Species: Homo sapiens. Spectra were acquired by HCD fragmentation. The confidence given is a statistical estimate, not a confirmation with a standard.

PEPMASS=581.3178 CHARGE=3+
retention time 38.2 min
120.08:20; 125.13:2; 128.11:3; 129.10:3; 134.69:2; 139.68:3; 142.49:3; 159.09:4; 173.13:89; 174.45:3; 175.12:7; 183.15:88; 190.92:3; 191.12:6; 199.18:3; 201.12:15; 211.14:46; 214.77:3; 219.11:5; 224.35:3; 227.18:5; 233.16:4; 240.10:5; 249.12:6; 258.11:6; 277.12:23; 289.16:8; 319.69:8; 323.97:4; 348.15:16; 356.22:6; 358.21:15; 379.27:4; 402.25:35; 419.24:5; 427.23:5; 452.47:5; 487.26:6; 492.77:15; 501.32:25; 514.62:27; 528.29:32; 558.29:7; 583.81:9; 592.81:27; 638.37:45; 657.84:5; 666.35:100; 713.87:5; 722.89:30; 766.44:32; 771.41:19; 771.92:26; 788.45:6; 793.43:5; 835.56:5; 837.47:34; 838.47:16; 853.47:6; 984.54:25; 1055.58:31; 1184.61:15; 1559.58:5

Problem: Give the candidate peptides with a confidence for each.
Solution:
1) SLPLFEAFAQHVLNR, probability 0.99

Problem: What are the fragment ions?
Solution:
ion	m/z
imm F	120.08
a2	173.13
y1	175.12
int. LP-CO	183.15
int. AF-CO	191.12
b2	201.12
int. LP	211.14
int. AF	219.11
int. FE-CO	249.12
int. FE	277.12
y2	289.16
y5++	319.69
int. FEA	348.15
int. PLF	358.21
y3	402.25
y7++	419.24
int. PLFE	487.26
y8++	492.77
y4	501.32
y13+++	514.62
y9++	528.29
int. PLFEA	558.29
y10-H2O++	583.81
y10++	592.81
y5	638.37
y11-NH3++	657.84
y11++	666.35
y12++	722.89
y6	766.44
y13++	771.41
y13++ iso1	771.92
y7	837.47
y8	984.54
y9	1055.58
y10	1184.61